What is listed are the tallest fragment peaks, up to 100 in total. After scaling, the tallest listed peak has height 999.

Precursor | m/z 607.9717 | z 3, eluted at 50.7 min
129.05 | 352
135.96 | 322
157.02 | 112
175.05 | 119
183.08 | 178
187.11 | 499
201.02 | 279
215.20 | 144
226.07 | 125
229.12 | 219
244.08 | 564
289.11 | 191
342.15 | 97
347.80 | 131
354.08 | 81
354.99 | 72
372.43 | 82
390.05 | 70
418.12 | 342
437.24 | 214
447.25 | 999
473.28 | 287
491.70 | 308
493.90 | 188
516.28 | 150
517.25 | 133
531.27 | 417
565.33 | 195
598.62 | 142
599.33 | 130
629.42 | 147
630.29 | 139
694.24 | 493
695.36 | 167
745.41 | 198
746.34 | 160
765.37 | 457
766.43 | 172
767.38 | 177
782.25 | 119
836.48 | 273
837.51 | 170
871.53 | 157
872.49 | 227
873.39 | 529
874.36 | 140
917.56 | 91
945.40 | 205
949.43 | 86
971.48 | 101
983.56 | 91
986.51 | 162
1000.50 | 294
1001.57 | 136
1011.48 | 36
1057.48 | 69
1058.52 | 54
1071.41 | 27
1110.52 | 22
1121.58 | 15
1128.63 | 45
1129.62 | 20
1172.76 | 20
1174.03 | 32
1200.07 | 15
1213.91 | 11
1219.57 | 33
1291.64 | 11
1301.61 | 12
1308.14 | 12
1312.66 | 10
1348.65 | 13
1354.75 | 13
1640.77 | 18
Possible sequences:
#1 AEKAQDTELAAYLENR, 99%
Elemental formula: C77H124N22O29 | Calculated monoisotopic mass: 1820.8905 Da | Bond coverage: 9 of 15 | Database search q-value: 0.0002 | Source protein: Diacylglycerol kinase zeta (Dgkz, Q80UP3) | Location: 899-914 | Organism: Mus musculus | Precursor neutral mass: 1820.893 Da
Peak labels: immonium Y at 135.96, y_1-H2O at 157.02, y_1 at 175.05, b_2-H2O at 183.08, b_2 at 201.02, y_2 at 289.11, y_5++ at 347.80, y_3 at 418.12, b_8++ at 437.24, b_9++ at 493.90, y_4 at 531.27, y_5 at 694.24, y_5 13C at 695.36, y_6 at 765.37, y_6 13C at 766.43, b_14++ at 767.38, y_7 at 836.48, y_7 13C at 837.51, b_8 at 873.39, b_8 13C at 874.36, y_8 at 949.43, b_9 at 986.51, b_10 at 1057.48, b_10 13C at 1058.52, b_11-H2O at 1110.52, b_11 at 1128.63, b_11 13C at 1129.62, b_12 at 1291.64

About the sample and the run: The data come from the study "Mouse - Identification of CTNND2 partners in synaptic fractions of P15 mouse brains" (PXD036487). Origin (species): Mus musculus. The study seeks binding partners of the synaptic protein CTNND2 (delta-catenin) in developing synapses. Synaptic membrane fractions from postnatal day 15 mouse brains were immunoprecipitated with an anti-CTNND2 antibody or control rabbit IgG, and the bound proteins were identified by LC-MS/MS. The sample: strain: Swiss; material: brain synaptic membrane fraction; time: postnatal day 15. Cleavage enzyme: trypsin. Precursors were fragmented using HCD; instrument: Orbitrap Fusion. Expect fragment mass errors of up to 0.5 m/z.